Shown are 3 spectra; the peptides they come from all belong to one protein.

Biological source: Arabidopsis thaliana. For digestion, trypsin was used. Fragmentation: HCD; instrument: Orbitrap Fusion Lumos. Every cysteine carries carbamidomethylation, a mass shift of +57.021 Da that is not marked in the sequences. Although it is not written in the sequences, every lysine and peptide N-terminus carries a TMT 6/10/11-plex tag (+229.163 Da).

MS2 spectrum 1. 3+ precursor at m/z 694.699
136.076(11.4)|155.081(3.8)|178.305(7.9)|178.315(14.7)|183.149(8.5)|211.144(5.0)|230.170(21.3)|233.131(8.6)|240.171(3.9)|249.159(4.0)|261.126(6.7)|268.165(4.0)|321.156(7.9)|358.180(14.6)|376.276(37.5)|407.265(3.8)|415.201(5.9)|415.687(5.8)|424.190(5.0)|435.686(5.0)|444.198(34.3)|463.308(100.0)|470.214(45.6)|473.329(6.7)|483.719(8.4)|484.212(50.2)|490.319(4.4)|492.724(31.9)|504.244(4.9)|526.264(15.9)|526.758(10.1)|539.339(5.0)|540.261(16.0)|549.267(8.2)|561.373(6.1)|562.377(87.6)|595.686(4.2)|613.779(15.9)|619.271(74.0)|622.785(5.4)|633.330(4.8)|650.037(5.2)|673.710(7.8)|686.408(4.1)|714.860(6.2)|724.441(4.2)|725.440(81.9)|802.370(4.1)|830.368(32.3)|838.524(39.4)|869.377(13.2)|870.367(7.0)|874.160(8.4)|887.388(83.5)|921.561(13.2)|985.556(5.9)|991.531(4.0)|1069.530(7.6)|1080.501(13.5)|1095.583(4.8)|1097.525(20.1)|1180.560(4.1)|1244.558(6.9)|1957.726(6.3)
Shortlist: {"NCDPNGPLM(+15.99)LYVSK": "secure"}
What each peak is: y2 = 463.308, y3 = 562.377, b6 = 887.388, y4 = 725.440, b3 = 619.271, y5 = 838.524, y1 = 376.276, b5 = 830.368, tag ion = 230.170, b8 = 1097.525, int. PLM(+15.99) = 358.180, b8-NH3 = 1080.501, b6-H2O = 869.377, y6-CH4SO = 921.561, imm Y = 136.076, int. LM(+15.99)-CO = 233.131, int. PL-CO = 183.149, a8 = 1069.530, b6-NH3 = 870.367, b9 = 1244.558, int. LM(+15.99) = 261.126, int. GPLM(+15.99) = 415.201, y6 = 985.556, int. PL = 211.144, int. M(+15.99)LY = 424.190, b2 = 504.244, b9-CH4SO = 1180.560, a5 = 802.370, int. GPL = 268.165, int. GP = 155.081

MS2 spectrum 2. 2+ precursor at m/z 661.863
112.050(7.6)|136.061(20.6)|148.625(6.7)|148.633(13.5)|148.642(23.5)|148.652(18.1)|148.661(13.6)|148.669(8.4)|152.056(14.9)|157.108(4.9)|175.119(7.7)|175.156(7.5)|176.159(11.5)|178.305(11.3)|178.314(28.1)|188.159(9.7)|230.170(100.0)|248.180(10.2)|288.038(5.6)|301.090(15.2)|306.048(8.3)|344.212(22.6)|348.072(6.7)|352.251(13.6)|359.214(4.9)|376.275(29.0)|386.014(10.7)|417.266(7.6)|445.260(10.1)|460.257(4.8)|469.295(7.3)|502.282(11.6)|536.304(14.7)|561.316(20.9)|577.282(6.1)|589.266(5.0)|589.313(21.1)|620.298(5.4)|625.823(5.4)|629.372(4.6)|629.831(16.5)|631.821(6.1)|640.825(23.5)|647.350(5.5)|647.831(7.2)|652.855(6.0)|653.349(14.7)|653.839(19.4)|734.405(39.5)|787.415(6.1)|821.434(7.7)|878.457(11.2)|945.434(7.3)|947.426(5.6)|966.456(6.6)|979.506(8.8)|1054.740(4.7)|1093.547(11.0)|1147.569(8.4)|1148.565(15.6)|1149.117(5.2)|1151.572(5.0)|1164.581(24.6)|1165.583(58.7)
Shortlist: {"NTGSPTCK": "secure"}
What each peak is: tag ion = 230.170, y4 = 734.405, y1 = 376.275, b1 = 344.212, b4 = 589.313, a4 = 561.316, prec-NH3(2+) = 653.349, y2 = 536.304, b3 = 502.282, y6 = 878.457, b2 = 445.260, y7 = 979.506, y5 = 821.434, a2 = 417.266, b6 = 787.415, prec-H2O(2+) = 652.855

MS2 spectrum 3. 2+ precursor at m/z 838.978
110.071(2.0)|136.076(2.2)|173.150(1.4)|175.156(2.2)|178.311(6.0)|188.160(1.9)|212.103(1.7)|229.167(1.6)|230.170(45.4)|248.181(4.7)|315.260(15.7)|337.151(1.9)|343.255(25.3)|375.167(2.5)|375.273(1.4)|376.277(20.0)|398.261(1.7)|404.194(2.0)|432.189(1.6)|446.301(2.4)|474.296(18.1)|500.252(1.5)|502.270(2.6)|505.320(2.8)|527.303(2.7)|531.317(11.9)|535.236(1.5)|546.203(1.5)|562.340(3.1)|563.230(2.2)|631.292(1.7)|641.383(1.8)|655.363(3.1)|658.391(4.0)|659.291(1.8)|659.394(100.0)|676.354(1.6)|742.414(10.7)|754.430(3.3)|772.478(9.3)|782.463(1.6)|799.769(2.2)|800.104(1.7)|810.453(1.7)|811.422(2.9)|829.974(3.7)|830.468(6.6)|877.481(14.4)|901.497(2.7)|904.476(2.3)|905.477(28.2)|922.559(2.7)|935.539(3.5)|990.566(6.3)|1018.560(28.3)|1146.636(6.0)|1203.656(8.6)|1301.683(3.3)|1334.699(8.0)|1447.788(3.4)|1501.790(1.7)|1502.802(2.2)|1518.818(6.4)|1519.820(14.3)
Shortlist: {"IMGPNYIPGEK": "secure"}
What each peak is: y4 = 659.394, tag ion = 230.170, b7 = 1018.560, b6 = 905.477, b1 = 343.255, y1 = 376.277, b2 = 474.296, a1 = 315.260, a6 = 877.481, b3 = 531.317, b5 = 742.414, y5 = 772.478, y9 = 1203.656, y10 = 1334.699, prec-NH3(2+) = 830.468, a7 = 990.566, y8 = 1146.636, prec-H2O(2+) = 829.974, y6 = 935.539, b10 = 1301.683, y3 = 562.340, y2 = 505.320, int. PNY = 375.167, a2 = 446.301, imm Y = 136.076, y4-H2O = 641.383, int. PN = 212.103, int. GPNY = 432.189

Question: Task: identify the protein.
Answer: Elongation factor 2 (LOS1, Q9ASR1).

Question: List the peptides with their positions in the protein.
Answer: NTGSPTCK (261-268), NCDPNGPLMLYVSK (369-382), IMGPNYIPGEK (411-421).

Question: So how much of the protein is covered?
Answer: Covered: 33 of 843 residues = 4%.